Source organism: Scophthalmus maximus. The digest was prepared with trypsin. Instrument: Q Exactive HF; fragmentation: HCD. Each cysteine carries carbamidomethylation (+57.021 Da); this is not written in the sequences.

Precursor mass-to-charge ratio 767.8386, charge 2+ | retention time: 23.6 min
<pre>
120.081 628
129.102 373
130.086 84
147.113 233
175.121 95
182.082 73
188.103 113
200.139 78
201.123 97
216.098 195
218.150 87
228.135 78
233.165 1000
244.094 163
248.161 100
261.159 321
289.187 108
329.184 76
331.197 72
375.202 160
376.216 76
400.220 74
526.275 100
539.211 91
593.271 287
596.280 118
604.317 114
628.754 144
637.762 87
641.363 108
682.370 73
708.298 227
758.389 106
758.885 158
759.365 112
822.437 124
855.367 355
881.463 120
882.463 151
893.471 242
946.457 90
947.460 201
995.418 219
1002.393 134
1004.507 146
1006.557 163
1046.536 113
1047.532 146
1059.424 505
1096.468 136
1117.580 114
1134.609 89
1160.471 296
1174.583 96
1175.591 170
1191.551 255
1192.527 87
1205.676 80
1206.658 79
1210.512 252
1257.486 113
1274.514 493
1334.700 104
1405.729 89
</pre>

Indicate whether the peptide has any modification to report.
Yes. Modification entry: oxidation on M6.

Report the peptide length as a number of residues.
Residues: 13.

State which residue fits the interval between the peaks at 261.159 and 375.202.
For a gap of 114.043, the match is asparagine (N), with residue mass 114.043.

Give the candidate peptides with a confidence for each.
- FINTGM(+15.99)FDGCQTK, very high

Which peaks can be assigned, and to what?
a(2)+ 233.165; F immonium 120.081; y(9)+ 1059.424; y(11)+ 1274.514; y(1)-H2O+ 129.102; y(7)+ 855.367; b(2)+ 261.159; y(10)+ 1160.471; y(5)+ 593.271; y(11)-CH4SO+ 1210.512; y(1)+ 147.113; y(6)+ 708.298; NT internal 216.098; b(3)+ 375.202; y(11)-H2O++ 628.754; y(10)-CH4SO+ 1096.468; y(8)+ 1002.393; y(11)-NH3+ 1257.486; NT-CO internal 188.103; y(2)+ 248.161; y(11)++ 637.762; y(1)-NH3+ 130.086; IN-CO internal 200.139; IN internal 228.135; y(3)+ 376.216; INT internal 329.184

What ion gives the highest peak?
The peak at m/z 233.165 is the ion a(2)+, which here means the first 2 residues (FI), charge 1+, minus CO.

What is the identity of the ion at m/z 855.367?
The annotation at m/z 855.367 is y(7)+, which stands for the last 7 residues (FDGCQTK), charge 1+.

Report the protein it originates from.
Synenkephalin (F2P81_001138, A0A6A4TQH0), residues 497 to 509; number of other genes with the same peptide: 2.

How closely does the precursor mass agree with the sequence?
The calculated m/z comes out at 767.8369, for an error of +2.2 ppm.